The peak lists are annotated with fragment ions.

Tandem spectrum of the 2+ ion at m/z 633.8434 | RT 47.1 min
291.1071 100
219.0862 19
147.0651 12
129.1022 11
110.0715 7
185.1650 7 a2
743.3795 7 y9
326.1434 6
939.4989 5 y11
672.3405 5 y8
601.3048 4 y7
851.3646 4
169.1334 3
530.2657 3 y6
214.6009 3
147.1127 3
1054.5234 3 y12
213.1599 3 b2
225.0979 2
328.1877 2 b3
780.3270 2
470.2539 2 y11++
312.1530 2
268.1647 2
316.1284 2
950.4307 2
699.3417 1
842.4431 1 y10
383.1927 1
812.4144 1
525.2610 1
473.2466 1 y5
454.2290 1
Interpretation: LVDPVAAAGGPGSR (prob. 99%)
Chemical formula: C54H91N17O18
Theoretical neutral mass: 1265.6728 Da
Intensity explained: 19%
Cleavages seen: 8 of 13
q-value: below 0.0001
Species: Mus musculus

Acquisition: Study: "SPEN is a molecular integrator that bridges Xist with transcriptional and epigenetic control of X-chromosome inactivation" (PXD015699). Sample: Mus musculus. Enzyme: trypsin. The instrument was Q Exactive HF-X, and the fragmentation method was HCD.